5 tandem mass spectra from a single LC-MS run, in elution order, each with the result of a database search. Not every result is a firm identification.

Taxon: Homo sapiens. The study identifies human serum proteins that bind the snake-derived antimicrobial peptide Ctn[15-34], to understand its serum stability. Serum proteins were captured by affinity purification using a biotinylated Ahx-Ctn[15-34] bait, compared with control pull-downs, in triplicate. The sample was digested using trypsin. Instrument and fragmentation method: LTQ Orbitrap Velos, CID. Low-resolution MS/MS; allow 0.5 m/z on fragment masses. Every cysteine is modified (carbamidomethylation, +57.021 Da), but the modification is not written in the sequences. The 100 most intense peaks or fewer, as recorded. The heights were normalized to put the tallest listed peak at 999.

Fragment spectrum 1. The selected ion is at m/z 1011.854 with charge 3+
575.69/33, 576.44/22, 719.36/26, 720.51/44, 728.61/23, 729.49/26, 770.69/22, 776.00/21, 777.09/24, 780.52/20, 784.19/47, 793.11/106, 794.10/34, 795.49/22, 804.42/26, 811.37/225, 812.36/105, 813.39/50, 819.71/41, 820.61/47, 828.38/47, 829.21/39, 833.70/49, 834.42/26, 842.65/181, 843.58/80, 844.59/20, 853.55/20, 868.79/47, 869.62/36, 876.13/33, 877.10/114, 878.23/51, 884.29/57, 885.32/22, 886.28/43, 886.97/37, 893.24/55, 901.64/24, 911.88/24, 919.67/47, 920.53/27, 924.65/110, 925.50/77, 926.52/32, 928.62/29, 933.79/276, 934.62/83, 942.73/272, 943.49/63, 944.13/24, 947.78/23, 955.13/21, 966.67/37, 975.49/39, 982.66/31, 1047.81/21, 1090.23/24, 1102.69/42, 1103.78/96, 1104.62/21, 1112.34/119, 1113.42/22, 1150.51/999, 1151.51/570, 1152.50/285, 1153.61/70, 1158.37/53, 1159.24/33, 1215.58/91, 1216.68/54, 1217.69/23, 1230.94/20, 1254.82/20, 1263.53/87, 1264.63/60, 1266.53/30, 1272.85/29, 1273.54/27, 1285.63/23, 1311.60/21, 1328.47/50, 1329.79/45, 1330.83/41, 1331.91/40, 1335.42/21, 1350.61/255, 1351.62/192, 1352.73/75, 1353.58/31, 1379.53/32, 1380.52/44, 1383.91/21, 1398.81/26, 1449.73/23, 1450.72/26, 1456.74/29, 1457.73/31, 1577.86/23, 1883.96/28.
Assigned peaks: [(811.37, "y7"), (1150.51, "y10"), (1263.53, "y11"), (1350.61, "y12"), (1449.73, "y13"), (1577.86, "y14"), (966.67, "y17++"), (719.36, "b6"), (1456.74, "b12"), (793.11, "b13++"), (842.65, "b14++"), (1883.96, "b16"), (942.73, "b16++"), (1112.34, "b19++"), (1311.60, "b11-NH3"), (877.10, "b15-H2O++"), (1103.78, "b19-NH3++"), (933.79, "b16-H2O++ or b16-NH3++"), (1215.58, "b10 or y21++"), (812.36, "y7 isotope"), (1151.51, "y10 isotope"), (1264.63, "y11 isotope"), (1351.62, "y12 isotope"), (1457.73, "b12 isotope")]
Top hit: FQVDNN(+0.98)NRLLLQQVSLPELPGEYSMK
P(correct): 45%
Also possible: FQVDN(+0.98)NNRLLLQQVSLPELPGEYSMK [25%]; FQ(+0.98)VDNNNRLLLQQVSLPELPGEYSMK [15%]; FQVDNNN(+0.98)RLLLQQVSLPELPGEYSMK [10%]

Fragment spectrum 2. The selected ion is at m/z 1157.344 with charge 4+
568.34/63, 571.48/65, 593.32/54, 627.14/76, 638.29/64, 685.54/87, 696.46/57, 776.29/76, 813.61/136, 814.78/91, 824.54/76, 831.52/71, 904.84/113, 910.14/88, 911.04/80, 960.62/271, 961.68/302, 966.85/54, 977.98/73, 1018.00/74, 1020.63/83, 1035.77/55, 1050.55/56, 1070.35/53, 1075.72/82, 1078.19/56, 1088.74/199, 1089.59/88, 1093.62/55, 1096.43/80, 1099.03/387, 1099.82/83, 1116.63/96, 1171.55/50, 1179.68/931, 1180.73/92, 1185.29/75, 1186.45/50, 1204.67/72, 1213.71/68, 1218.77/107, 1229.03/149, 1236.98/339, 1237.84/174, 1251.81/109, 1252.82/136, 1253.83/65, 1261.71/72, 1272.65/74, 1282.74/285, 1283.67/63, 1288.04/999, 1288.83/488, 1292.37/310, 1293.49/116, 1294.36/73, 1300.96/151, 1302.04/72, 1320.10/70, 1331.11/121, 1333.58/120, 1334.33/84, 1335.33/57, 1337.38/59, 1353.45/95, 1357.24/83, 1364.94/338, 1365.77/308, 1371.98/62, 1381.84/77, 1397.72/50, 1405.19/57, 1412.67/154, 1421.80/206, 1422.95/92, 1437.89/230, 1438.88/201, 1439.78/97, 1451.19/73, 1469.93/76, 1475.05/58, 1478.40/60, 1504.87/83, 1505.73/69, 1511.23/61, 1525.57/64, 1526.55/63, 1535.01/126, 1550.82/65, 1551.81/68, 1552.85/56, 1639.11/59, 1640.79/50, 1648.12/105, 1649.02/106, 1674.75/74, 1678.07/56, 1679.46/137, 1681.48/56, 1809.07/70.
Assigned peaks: [(571.48, "y5"), (685.54, "y6"), (813.61, "y7"), (960.62, "y8"), (1088.74, "y9"), (1251.81, "y10"), (1437.89, "y12"), (1236.98, "y20++"), (1300.96, "y21++"), (1364.94, "y22++"), (1535.01, "y25++"), (1288.04, "y32+++"), (638.29, "b5"), (1075.72, "b9"), (1204.67, "b10"), (1078.19, "b18++"), (1679.46, "b28-H2O++"), (1099.03, "y27+++ or y18++"), (814.78, "y7 isotope"), (1089.59, "y9 isotope"), (1438.88, "y12 isotope")]
Top hit: VFDEFKPLVEEPQNLIKQN(+0.98)CELFEQLGEYKFQNALLVR
P(correct): 35%
Also possible: VFDEFKPLVEEPQNLIKQNCELFEQLGEYKFQ(+0.98)NALLVR [20%]; VFDEFKPLVEEPQNLIKQNCELFEQ(+0.98)LGEYKFQNALLVR [15%]; VFDEFKPLVEEPQNLIKQNCELFEQLGEYKFQN(+0.98)ALLVR [10%]

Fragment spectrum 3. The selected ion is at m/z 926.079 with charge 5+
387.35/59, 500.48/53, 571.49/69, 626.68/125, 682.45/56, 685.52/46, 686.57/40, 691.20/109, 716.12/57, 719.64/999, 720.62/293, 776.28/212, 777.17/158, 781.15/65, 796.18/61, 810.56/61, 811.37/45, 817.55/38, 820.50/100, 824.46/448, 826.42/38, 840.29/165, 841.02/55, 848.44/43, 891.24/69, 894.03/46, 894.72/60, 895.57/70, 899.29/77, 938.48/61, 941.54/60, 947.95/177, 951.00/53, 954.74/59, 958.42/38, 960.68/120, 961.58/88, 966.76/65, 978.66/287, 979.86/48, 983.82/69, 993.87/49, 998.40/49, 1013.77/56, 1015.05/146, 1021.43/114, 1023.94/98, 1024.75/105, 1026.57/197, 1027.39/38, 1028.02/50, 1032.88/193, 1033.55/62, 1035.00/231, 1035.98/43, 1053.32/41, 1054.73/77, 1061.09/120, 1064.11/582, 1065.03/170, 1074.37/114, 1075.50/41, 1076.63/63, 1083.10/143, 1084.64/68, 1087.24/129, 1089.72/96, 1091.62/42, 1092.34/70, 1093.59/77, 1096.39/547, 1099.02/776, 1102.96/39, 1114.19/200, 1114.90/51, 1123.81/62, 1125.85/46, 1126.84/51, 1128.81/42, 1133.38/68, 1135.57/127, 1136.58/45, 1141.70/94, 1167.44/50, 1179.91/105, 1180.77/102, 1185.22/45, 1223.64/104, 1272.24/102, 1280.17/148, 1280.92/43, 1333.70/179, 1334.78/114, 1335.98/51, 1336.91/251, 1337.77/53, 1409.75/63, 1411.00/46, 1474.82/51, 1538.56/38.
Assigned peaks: [(387.35, "y3"), (500.48, "y4"), (571.49, "y5"), (685.52, "y6"), (1089.72, "y9"), (978.66, "y16++"), (1035.00, "y17++"), (947.95, "y23+++"), (1099.02, "y27+++"), (1141.70, "y28+++"), (1333.70, "b11"), (1409.75, "b23++"), (1179.91, "y19++ or b29+++"), (1334.78, "b11 isotope")]
Top hit: VFDEFKPLVEEPQNLIKQNCELFEQLGEYKFQ(+0.98)NALLVR
P(correct): 35%
Also possible: VFDEFKPLVEEPQNLIKQNCELFEQLGEYKFQN(+0.98)ALLVR [25%]; VFDEFKPLVEEPQN(+0.98)LIKQNCELFEQLGEYKFQNALLVR [10%]; VFDEFKPLVEEPQ(+0.98)NLIKQNCELFEQLGEYKFQNALLVR [5%]

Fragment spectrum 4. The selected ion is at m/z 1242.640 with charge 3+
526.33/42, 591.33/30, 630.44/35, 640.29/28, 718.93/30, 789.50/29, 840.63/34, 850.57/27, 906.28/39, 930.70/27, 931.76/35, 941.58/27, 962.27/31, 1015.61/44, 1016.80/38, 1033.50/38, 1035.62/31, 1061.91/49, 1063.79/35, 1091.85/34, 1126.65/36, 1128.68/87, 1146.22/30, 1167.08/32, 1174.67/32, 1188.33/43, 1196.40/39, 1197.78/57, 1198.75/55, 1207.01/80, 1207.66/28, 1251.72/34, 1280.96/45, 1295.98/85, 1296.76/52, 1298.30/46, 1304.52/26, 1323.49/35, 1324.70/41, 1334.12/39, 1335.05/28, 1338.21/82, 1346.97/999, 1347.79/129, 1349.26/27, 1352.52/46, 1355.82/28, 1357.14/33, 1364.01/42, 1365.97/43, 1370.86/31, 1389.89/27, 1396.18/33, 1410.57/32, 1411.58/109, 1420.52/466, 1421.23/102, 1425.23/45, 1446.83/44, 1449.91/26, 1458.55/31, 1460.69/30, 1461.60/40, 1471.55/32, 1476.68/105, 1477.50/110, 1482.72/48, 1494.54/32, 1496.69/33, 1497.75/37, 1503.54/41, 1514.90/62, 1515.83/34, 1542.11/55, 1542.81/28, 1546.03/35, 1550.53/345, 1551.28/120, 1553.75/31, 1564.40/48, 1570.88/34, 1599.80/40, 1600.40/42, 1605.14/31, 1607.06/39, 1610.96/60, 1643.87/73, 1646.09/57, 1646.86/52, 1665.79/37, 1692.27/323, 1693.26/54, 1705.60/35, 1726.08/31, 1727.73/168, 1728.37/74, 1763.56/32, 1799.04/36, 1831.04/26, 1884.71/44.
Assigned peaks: [(1482.72, "y12"), (1553.75, "y13"), (1346.97, "y24++"), (1420.52, "y25++"), (1477.50, "y26++"), (1550.53, "y27++"), (1600.40, "y28++"), (1643.87, "y29++"), (1692.27, "y30++"), (1128.68, "y30+++"), (1763.56, "y32++"), (1033.50, "b10"), (1338.21, "y24-H2O++"), (1411.58, "b14-H2O or y25-H2O++"), (1727.73, "y31++ or b32++")]
Top hit: TVAAPSVFIFPPSDEQLKSGTASVVCLLN(+0.98)NFYPR
P(correct): 65%
Also possible: TVAAPSVFIFPPSDEQLKSGTASVVCLLNN(+0.98)FYPR [25%]

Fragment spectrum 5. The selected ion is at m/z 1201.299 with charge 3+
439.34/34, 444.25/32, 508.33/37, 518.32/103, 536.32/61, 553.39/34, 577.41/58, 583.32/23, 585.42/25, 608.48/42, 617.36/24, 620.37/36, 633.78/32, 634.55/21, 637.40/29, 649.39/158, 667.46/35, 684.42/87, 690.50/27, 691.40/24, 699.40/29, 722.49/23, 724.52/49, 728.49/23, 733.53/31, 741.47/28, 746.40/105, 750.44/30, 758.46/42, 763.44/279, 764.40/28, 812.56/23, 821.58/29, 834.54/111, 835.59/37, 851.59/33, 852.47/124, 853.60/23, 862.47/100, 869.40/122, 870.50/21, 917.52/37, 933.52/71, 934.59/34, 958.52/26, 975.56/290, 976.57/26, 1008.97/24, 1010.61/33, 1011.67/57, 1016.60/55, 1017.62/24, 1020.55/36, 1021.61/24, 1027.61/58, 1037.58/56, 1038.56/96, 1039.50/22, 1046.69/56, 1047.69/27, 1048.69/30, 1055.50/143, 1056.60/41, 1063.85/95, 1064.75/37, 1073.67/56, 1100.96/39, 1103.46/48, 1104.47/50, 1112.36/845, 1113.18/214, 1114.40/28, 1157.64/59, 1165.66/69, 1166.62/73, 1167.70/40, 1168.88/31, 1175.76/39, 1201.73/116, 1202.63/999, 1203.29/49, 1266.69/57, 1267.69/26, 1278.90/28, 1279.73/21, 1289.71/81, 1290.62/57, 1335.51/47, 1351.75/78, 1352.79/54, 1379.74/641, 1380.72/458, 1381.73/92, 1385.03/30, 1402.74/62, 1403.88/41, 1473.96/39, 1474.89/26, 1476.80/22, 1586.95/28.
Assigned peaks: [(620.37, "y5"), (733.53, "y6"), (834.54, "y7"), (933.52, "y8"), (1046.69, "y9"), (1175.76, "y10"), (1289.71, "y11"), (1402.74, "y12"), (1473.96, "y13"), (1586.95, "y14"), (1063.85, "y19++"), (1112.36, "y20++"), (917.52, "b8"), (1016.60, "b9"), (1266.69, "b11"), (1379.74, "b12"), (1476.80, "b13"), (518.32, "b5-NH3"), (1351.75, "a12"), (835.59, "y7 isotope"), (934.59, "y8 isotope"), (1017.62, "b9 isotope"), (1047.69, "y9 isotope"), (1267.69, "b11 isotope"), (1290.62, "y11 isotope"), (1380.72, "b12 isotope"), (1403.88, "y12 isotope"), (1474.89, "y13 isotope")]
Top hit: S(+27.99)GNTFRPEVHLLPPPSEELALNELVTLTCLAR
P(correct): 50%
Also possible: SGNT(+27.99)FRPEVHLLPPPSEELALNELVTLTCLAR [20%]; (+27.99)-SGNTFRPEVHLLPPPSEELALNELVTLTCLAR [20%]